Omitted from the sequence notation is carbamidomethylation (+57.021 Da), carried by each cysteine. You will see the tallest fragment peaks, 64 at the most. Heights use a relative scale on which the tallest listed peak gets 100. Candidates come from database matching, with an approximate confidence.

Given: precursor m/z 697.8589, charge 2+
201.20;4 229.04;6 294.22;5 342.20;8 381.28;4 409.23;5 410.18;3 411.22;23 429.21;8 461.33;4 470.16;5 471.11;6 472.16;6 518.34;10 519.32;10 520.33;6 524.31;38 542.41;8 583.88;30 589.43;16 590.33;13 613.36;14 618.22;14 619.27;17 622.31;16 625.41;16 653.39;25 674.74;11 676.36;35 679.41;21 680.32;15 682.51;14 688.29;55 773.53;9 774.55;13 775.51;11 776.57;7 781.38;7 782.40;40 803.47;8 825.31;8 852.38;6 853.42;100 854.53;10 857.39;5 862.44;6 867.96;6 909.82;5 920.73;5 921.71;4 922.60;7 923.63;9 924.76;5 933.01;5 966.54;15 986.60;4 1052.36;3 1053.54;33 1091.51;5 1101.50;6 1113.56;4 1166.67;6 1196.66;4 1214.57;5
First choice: DIISIAEDEDLR[+6.0201], probability 0.99
Formula: C52[13C]6H97N15O24
Mass error: +0.0 ppm
Backbone bonds with an ion: 10 of 11
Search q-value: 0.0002
Protein match: X-ray repair cross-complementing protein 6 (XRCC6, P12956)
Residues: 219-230
Observed mass: 1393.703 Da
Marked peaks: 294.22 is y2; 409.23 is y3; 653.39 is y5; 782.40 is y6; 853.42 is y7; 966.54 is y8; 1053.54 is y9; 1166.67 is y10; 583.88 is y10++; 229.04 is b2; 342.20 is b3; 429.21 is b4; 542.41 is b5; 613.36 is b6; 857.39 is b8; 986.60 is b9; 1101.50 is b10; 1214.57 is b11; 518.34 is y9-H2O++; 411.22 is b4-H2O; 524.31 is b5-H2O; 1196.66 is b11-H2O; 201.20 is a2; 854.53 is y7 isotope

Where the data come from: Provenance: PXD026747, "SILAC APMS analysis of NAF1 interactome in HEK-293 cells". The origin of the sample is Homo sapiens. Experimental condition: strain: Flp-In T-REx 293; material: cells; time: 3 h induction. Peptides were generated by digestion with trypsin. MS/MS acquired on LTQ Orbitrap Elite. Fragment tolerance: 0.5 m/z.